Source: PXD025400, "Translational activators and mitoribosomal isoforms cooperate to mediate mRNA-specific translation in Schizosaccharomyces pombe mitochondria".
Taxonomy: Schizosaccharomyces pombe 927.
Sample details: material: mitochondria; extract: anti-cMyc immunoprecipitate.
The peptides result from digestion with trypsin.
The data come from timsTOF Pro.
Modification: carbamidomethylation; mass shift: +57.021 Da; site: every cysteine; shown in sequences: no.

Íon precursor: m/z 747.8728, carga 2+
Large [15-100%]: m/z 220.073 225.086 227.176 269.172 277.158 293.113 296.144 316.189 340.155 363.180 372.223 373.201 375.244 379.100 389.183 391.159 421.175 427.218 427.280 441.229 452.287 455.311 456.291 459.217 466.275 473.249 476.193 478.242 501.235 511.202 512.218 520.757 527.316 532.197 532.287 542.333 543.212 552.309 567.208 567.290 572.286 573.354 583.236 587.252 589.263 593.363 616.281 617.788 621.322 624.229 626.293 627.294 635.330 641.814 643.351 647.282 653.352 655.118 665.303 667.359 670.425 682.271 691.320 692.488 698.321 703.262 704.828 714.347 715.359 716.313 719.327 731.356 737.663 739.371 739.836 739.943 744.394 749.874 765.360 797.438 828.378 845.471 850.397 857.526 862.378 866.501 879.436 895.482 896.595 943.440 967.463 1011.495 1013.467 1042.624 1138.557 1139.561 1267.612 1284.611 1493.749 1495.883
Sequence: INEQDLETLYEK (0.99)
Modifications: none | Formula: C65H103N15O25 | Precursor error: +4.1 ppm | Matched intensity: 14% | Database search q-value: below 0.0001 | Protein's organism: Schizosaccharomyces pombe | Order not shown by the fragments: Q4-D5, L6-E7, L9-K12
Peak annotations: {"340.155": "b3-NH3", "552.309": "y4", "583.236": "b5-NH3", "653.352": "y5", "691.320": "y11 2+", "765.360": "y6-NH3", "895.482": "y7", "943.440": "b8", "1138.557": "y9", "1267.612": "y10"}
Likely co-fragmented peptide: NKEEVLILTPIAR (2+), giving y4 456.291, b4 501.235, y6 670.425, y8 896.595